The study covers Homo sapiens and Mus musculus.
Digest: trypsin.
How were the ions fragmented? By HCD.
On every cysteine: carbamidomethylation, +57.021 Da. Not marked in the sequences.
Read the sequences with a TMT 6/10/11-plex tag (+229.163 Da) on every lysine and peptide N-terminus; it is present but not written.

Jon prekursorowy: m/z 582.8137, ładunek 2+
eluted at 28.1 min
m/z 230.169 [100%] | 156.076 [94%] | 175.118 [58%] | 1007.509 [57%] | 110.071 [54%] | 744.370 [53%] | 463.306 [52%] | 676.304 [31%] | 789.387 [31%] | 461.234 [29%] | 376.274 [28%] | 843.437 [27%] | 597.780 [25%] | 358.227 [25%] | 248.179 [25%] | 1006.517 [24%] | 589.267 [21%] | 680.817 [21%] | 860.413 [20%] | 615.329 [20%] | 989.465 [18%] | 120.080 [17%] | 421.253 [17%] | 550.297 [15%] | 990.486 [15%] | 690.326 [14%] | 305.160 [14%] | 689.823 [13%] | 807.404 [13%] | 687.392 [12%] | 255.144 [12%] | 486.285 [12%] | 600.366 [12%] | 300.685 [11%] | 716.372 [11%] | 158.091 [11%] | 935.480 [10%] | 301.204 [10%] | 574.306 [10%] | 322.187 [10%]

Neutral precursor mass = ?
1163.613 Da, calculated as (m/z − 1.00728) × 2.

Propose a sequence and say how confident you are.
QQEEVFR (prob. 99%)

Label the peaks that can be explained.
120.080 is imm F; 158.091 is y(1)-NH3; 175.118 is y(1); 230.169 is intact tag; 305.160 is y(2)-NH3; 322.187 is y(2); 358.227 is b(1); 421.253 is y(3); 486.285 is b(2); 550.297 is y(4); 574.306 is p-NH3(2+); 615.329 is b(3); 716.372 is a(4); 744.370 is b(4); 789.387 is y(6)-H2O; 807.404 is y(6); 843.437 is b(5)

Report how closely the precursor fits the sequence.
That is an error of -0.8 ppm, since the calculated m/z is 582.8142.

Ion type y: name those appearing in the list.
y1, y2, y3, y4 and y6.

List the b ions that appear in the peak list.
b1, b2, b3, b4 and b5.

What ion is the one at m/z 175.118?
Peak at m/z 175.118, assigned y(1): the last residue (R), charge 1+.